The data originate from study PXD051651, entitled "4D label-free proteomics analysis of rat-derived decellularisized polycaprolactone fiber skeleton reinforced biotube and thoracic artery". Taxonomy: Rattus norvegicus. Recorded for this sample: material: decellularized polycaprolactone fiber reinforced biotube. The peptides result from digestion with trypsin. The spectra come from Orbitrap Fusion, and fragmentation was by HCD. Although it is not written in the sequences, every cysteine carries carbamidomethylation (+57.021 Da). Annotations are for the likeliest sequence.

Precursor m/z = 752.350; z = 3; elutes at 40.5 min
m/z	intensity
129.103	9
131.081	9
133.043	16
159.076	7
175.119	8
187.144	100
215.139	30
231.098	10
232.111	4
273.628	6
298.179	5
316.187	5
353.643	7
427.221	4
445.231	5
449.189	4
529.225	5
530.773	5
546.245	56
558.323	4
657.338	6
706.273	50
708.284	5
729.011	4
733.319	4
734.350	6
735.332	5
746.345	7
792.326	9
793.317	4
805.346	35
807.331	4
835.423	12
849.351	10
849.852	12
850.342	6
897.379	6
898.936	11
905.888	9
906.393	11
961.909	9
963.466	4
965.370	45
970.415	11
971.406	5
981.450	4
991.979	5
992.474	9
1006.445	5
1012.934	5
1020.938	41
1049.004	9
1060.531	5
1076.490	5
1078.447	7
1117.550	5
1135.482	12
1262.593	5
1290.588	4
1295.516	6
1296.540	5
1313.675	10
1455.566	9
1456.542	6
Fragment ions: 835.423 y7, 963.466 y9 +GA, 1060.531 y10 +P, 530.773 y10²⁺, 1117.550 y11 +G, 1313.675 y13 +PV, 657.338 y13²⁺, 898.936 y17²⁺, 991.979 y19²⁺ +GE, 1049.004 y21²⁺ +GG, 159.076 b2 +AS, 129.103 y1-H2O, 131.081 a2, 746.345 precursor-H2O³⁺, 133.043 Imm-C(cam), 992.474 y19²⁺ iso1
Possible identities:
- ASGGGECSVHPVGPGAPDTFEVK: 0.90
Modified residues: only the fixed ones; Molecular formula: C96H147N27O34S; Matched intensity: 17%; Bond coverage: 8 of 22; From protein: E3 ubiquitin-protein ligase (Dtx3l, D3Z8X6); Residues: 87-109; Residues the ladder does not order: A1-S2, G5-E6, C7-H10, P11-V12, G15-A16, P17-K23
Probably mixed in: TLTELNKCCGLCVCPCNR (3+, m/z 752.33): 175.119 y1, 215.139 b2, 316.187 b3, 445.231 b4, 449.189 y3, 546.245 y4, 706.273 y5, 805.346 y6, 965.370 y7, 1135.482 y9, 1295.516 y10